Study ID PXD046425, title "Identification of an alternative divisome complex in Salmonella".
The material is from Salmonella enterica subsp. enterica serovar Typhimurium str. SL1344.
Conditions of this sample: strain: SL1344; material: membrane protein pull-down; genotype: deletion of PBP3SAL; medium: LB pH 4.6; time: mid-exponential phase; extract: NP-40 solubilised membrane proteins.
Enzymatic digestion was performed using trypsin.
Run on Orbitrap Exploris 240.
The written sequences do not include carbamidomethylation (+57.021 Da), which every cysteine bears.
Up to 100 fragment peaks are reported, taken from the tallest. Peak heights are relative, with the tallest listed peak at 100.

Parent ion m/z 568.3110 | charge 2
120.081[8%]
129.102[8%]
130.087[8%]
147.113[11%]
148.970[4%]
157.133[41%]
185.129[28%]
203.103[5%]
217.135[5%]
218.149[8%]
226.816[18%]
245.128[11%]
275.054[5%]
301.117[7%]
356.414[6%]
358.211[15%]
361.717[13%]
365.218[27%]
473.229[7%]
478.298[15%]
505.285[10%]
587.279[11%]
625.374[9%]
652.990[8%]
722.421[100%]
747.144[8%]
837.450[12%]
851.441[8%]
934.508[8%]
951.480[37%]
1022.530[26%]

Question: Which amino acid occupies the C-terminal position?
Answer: Lysine (K).

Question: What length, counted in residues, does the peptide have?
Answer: It contains 10 residues.

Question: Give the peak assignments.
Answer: 147.113 y1, 218.149 y2, 365.218 y3, 478.298 y4, 625.374 y5, 722.421 y6, 361.717 y6++, 837.450 y7, 951.480 y8, 1022.530 y9, 185.129 b2, 129.102 y1-H2O, 130.087 y1-NH3, 157.133 a2, 217.135 int PF-CO, 245.128 int PF, 358.211 int PFL, 120.081 Imm-F

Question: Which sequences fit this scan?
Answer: LANDPFLFAK, probability 99%

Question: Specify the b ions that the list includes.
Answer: b2.

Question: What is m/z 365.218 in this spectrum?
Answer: m/z: 365.218 | Ion: y3 | Description: the last 3 residues (FAK), charge 1+